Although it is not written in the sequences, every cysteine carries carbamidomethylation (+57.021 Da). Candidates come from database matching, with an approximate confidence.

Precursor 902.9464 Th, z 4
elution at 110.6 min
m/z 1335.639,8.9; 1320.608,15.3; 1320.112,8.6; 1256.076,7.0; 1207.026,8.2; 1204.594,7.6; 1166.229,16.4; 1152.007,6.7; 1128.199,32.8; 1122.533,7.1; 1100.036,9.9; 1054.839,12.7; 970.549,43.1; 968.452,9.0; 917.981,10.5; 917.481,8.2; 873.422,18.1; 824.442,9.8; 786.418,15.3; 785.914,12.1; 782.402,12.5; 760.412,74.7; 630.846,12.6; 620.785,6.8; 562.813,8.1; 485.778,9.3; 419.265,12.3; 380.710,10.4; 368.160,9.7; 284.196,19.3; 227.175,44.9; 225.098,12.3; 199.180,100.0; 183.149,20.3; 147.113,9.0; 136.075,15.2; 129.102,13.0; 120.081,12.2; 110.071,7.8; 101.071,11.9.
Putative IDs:
1. ILGYFLDQHDSEELDWHAVNQQPIPTRVCK (prob. 90%)
Modifications: only the fixed ones; Backbone bonds with an ion: 9 of 29; From protein: Myomesin-3 (MYOM3, Q5VTT5); Location: 731-760; Taxon: Homo sapiens; Observed mass: 3607.756 Da; Order taken from the database: F5-D15, H17-Q21, P23-I24, P25-C29
Matched peaks:
m/z 1335.639,8.9 [none]; 1320.608,15.3 [b22(2+) isotope]; 1320.112,8.6 [b22(2+)]; 1256.076,7.0 [b21(2+)]; 1207.026,8.2 [none]; 1204.594,7.6 [none]; 1166.229,16.4 [none]; 1152.007,6.7 [none]; 1128.199,32.8 [y28(3+)]; 1122.533,7.1 [none]; 1100.036,9.9 [none]; 1054.839,12.7 [y26(3+)]; 970.549,43.1 [y8]; 968.452,9.0 [none]; 917.981,10.5 [y15(2+) isotope]; 917.481,8.2 [y15(2+)]; 873.422,18.1 [none]; 824.442,9.8 [y14(2+)]; 786.418,15.3 [none]; 785.914,12.1 [none]; 782.402,12.5 [none]; 760.412,74.7 [y6]; 630.846,12.6 [none]; 620.785,6.8 [none]; 562.813,8.1 [none]; 485.778,9.3 [y8(2+)]; 419.265,12.3 [none]; 380.710,10.4 [y6(2+)]; 368.160,9.7 [GYF internal]; 284.196,19.3 [b3]; 227.175,44.9 [b2]; 225.098,12.3 [none]; 199.180,100.0 [a2]; 183.149,20.3 [none]; 147.113,9.0 [y1]; 136.075,15.2 [immonium Y]; 129.102,13.0 [y1-18]; 120.081,12.2 [immonium F]; 110.071,7.8 [immonium H]; 101.071,11.9 [immonium Q].

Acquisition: Source organism: Homo sapiens. The digestion used trypsin. Fragmentation was done with HCD.